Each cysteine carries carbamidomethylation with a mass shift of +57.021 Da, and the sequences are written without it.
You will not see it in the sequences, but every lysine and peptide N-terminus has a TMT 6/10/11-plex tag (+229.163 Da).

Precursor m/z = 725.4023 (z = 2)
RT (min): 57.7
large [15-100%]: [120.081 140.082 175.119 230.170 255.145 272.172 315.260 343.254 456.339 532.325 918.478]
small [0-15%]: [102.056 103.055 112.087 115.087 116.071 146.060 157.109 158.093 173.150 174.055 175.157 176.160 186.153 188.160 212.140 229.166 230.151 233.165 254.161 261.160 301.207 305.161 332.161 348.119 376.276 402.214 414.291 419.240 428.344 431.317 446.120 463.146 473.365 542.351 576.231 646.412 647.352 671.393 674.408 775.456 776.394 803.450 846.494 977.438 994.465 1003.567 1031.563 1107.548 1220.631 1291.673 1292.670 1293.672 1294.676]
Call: IIW(+31.99)EDIFPR (90%)
Mods: dioxidation on W3 | Elemental formula: C66[13C]4H105N14[15N]O18 | Precursor mass error: +2.3 ppm | Cleavages seen: 8 of 8 | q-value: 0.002 | From protein: Glycogen debranching enzyme (Agl, F8VPN4) | Residues: 287-295
Peak identities: 102.056 [imm(E)]; 112.087 [imm(R-NH3)]; 120.081 [imm(F)]; 157.109 [y_1-H2O]; 158.093 [y_1-NH3]; 175.119 [y_1]; 230.170 [whole tag]; 233.165 [internal IF-CO]; 254.161 [y_2-H2O]; 255.145 [y_2-NH3]; 261.160 [internal IF]; 272.172 [y_2]; 315.260 [a_1]; 332.161 [internal IW(+31.99)]; 343.254 [b_1]; 348.119 [internal W(+31.99)E]; 402.214 [y_3-NH3]; 419.240 [y_3]; 428.344 [a_2]; 456.339 [b_2]; 463.146 [internal W(+31.99)ED]; 532.325 [y_4]; 576.231 [internal IW(+31.99)ED]; 646.412 [a_3]; 647.352 [y_5]; 674.408 [b_3]; 775.456 [a_4]; 776.394 [y_6]; 803.450 [b_4]; 918.478 [b_5]; 977.438 [y_7-NH3]; 994.465 [y_7]; 1003.567 [a_6]; 1031.563 [b_6]; 1107.548 [y_8]

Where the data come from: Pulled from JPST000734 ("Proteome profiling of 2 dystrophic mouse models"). The sample was obtained from Mus musculus. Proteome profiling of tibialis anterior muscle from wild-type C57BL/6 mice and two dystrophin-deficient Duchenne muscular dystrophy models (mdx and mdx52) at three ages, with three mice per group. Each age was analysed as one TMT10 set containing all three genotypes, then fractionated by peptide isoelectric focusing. Sample conditions: strain: C57BL/6 background; material: tibialis anterior muscle; health: mixed: healthy and Duchenne muscular dystrophy models; time: 16 weeks of age; multiplexed genotypes: wild type, mdx, mdx52 (3 mice each); fraction: IEF fraction 40. Protein digestion was performed with trypsin. Fragmentation by HCD; spectra measured on Q Exactive.